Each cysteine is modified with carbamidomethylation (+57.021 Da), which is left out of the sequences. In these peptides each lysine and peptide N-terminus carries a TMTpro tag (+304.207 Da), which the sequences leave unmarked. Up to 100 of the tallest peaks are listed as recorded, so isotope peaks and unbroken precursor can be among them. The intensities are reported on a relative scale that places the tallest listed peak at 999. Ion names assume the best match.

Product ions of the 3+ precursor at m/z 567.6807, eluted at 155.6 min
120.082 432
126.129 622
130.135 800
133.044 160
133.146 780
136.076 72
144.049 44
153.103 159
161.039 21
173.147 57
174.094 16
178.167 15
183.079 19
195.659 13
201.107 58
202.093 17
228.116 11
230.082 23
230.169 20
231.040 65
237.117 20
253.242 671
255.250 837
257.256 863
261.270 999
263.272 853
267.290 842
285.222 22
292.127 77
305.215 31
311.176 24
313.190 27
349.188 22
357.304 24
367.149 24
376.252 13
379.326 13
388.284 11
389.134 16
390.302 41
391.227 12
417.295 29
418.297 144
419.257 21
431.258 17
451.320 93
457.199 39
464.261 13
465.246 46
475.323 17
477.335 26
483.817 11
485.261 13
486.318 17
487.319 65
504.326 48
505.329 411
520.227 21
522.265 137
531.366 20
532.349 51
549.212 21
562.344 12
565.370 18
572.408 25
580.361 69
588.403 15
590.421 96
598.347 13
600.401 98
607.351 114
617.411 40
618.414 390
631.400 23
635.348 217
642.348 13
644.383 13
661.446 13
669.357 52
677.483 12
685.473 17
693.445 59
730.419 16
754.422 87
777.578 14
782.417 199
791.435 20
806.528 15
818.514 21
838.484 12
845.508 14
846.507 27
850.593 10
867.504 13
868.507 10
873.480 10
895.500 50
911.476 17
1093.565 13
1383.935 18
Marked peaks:
* 451.320 = y1+
* 580.361 = y2+
* 693.445 = y3+
* 806.528 = y4+
* 465.246 = b1+
* 522.265 = b2+
* 635.348 = b3+
* 782.417 = b4+
* 895.500 = b5+
* 607.351 = a3+
* 754.422 = a4+
* 867.504 = a5+
* 120.082 = imm. F
* 133.044 = imm. C(cam)
* 305.215 = tag ion
* 126.129 = reporter ion
* 130.135 = reporter ion
* 133.146 = reporter ion
* 868.507 = a5+ 13C
Assignment: CGIFLILEK
Assignment confidence: very strong, 99%
Other possibilities: n/a
Calculated monoisotopic mass: 1700.0192 Da
Measured neutral mass: 1700.020 Da
Order taken from the database: none

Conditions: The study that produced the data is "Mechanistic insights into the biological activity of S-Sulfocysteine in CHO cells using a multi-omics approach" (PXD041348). Sample from Cricetulus griseus. Sample conditions: run type: fraction series; strain: CHO-K1 GS; material: cells; extract: tryptic peptides, high pH reversed-phase fraction; fraction: fraction 4. The protease here was trypsin. These spectra were measured on timsTOF Pro.